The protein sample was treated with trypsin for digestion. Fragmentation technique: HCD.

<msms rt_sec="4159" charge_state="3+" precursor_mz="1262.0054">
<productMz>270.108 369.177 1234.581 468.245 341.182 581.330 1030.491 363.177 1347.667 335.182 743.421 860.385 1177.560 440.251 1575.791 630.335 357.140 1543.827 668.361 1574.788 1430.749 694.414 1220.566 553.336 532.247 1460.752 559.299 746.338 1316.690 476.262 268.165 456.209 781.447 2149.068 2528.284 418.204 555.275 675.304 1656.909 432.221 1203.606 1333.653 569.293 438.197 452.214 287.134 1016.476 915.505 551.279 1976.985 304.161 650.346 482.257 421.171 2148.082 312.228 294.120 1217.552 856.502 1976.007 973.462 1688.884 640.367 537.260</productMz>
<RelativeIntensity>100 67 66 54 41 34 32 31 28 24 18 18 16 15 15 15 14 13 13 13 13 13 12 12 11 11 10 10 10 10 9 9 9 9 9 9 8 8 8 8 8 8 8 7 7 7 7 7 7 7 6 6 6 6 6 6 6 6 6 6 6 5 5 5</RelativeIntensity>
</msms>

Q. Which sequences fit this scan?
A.
* LSPGDVVIIPAGHPVAITASSNLNLLGFGINAE(+14.02)NNER	0.90

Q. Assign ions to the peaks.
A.
| m/z | ion |
|---|---|
| 304.161 | y2 |
| 418.204 | y3 |
| 532.247 | y4 |
| 675.304 | y5 |
| 746.338 | y6 |
| 860.385 | y7 |
| 973.462 | y8 |
| 1030.491 | y9 |
| 1177.560 | y10 |
| 1234.581 | y11 |
| 1347.667 | y12 |
| 1460.752 | y13 |
| 1574.788 | y14 |
| 2148.082 | y20 |
| 569.293 | b6 |
| 668.361 | b7 |
| 781.447 | b8 |
| 287.134 | y2-17 |
| 1217.552 | y11-17 |
| 452.214 | b5-18 |
| 551.279 | b6-18 |
| 650.346 | b7-18 |
| 640.367 | a7 |
| 268.165 | internal-PVA |
| 270.108 | internal-PGD |
| 312.228 | internal-VVI |
| 357.140 | internal-SPGD |
| 363.177 | internal-PAGH |
| 369.177 | internal-PGDV |
| 432.221 | internal-FGIN |
| 468.245 | internal-PGDVV |
| 553.336 | internal-PVAITA |
| 559.299 | internal-PAGHPV |
| 581.330 | internal-PGDVVI |
| 1575.791 | y14 isotope |
| 2149.068 | y20 isotope |

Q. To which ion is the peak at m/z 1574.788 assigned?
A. The ion y14 accounts for m/z 1574.788: the last 14 residues (NLLGFGINAENNER), charge 1+.